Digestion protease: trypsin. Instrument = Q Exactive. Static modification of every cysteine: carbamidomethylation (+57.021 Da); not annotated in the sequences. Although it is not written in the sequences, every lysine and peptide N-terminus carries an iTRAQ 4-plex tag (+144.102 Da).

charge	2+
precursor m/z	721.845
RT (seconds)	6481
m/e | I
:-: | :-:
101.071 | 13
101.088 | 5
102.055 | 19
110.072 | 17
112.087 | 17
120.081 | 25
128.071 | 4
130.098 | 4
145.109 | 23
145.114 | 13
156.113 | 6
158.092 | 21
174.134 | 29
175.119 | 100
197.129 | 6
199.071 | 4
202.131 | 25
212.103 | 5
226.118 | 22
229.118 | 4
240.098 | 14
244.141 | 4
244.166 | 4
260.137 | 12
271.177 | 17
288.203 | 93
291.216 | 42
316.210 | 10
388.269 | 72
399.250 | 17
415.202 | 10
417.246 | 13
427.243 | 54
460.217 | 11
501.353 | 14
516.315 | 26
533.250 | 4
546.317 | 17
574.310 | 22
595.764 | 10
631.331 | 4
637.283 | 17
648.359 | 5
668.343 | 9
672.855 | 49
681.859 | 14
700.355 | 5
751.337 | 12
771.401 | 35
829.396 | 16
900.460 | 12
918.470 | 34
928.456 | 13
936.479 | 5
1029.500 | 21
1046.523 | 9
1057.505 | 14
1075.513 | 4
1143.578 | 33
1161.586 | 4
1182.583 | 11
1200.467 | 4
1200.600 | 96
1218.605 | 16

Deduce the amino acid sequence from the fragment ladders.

A precursor at m/z 721.845 with charge 2+ means a neutral mass of 1441.675 Da.

y fragments, read from the C-terminus, starting with one water and one proton (19.018):
y1 175.119: +156.101 = R
y2 288.203: +113.084 = L/I
y3 417.246: +129.043 = E
y4 516.315: +99.069 = V
Last y -> MH+ (whole peptide): 926.37 = a gap, not read here

The b-ion series, read from the N-terminus, with a start of 1.007 (one proton):
b1 202.131: +201.124 = G with the terminal +144.10
b3 427.243: +225.112 = tentatively P + Q, order unknown
b4 574.310: +147.067 = F
b5 631.331: +57.021 = G

Between the cleavages of b 631.331 and y 516.315, by the precursor mass: 296.04 = a gap, not read here

Together the steps give G(225.112 Da)FG(296.04 Da)VELR, with each open stretch written as its mass. I and L are not distinguished.

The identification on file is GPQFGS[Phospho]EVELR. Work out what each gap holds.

225.112 = PQ (calculated 225.111)
296.04 = S[Phospho]E (calculated 296.041)
The peptide's calculated mass is 1441.672 Da.

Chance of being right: 99%
Assignments: 175.119 [y(1)]; 288.203 [y(2)]; 427.243 [b(3)]; 672.855 [p-98^2+]; 771.401 [y(7)-98]; 918.470 [y(8)-98]; 1143.578 [y(10)-98]; 174.134 [a(1)]; 516.315 [y(4)]; 202.131 [b(1)]; 120.081 [imm(F)]; 145.109 [whole tag]; 226.118 [int. PQ]; 574.310 [b(4)]; 158.092 [y(1)-17]; 102.055 [imm(E)]; 399.250 [a(3)]; 546.317 [a(4)]; 271.177 [y(2)-17]; 112.087 [imm(R-17)]; 829.396 [b(7)-98]; 1057.505 [b(9)-98]; 417.246 [y(3)]; 928.456 [b(8)-98]; 101.071 [imm(Q)]; 1046.523 [y(9)-98]; 700.355 [b(6)-98]; 631.331 [b(5)]; 229.118 [int. EV]